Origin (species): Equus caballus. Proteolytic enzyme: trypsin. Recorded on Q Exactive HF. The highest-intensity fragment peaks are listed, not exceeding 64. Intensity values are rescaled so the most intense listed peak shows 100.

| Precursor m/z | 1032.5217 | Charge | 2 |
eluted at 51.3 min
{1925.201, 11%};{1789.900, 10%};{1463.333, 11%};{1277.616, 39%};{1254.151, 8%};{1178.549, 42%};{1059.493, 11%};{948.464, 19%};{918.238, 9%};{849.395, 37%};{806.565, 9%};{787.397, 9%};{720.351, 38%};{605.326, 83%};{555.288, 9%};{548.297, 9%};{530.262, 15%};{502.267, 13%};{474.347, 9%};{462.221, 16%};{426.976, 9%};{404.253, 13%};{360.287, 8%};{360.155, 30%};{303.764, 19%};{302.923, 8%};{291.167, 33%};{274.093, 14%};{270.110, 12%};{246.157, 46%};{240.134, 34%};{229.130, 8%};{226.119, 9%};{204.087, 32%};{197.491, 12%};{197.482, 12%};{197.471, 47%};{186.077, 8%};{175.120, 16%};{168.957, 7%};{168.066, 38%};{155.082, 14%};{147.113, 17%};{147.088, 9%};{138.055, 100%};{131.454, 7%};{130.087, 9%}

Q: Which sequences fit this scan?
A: EKGPDFLVTEVEN(deam)GGSLGSK
ID confidence: 90%
Runners-up: n/a

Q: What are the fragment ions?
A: 130.087 [y(1)-NH3] | 147.113 [y(1)] | 155.082 [int GP] | 240.134 [b(2)-H2O] | 270.110 [int GPD] | 291.167 [y(3)] | 360.155 [int PDF] | 404.253 [y(4)] | 548.297 [y(6)] | 605.326 [y(7)] | 720.351 [y(8)] | 787.397 [b(7)] | 849.395 [y(9)] | 948.464 [y(10)] | 1059.493 [y(11)-H2O] | 1178.549 [y(12)] | 1277.616 [y(13)]

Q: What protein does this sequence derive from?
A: Pyruvate kinase (PKM, A0A3Q2I196), residues 253 to 272.

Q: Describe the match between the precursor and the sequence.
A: The mass error is +11.1 ppm, as the calculated m/z is 1032.5102.

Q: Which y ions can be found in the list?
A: y1, y3, y4, y6, y7, y8, y9, y10, y12 and y13.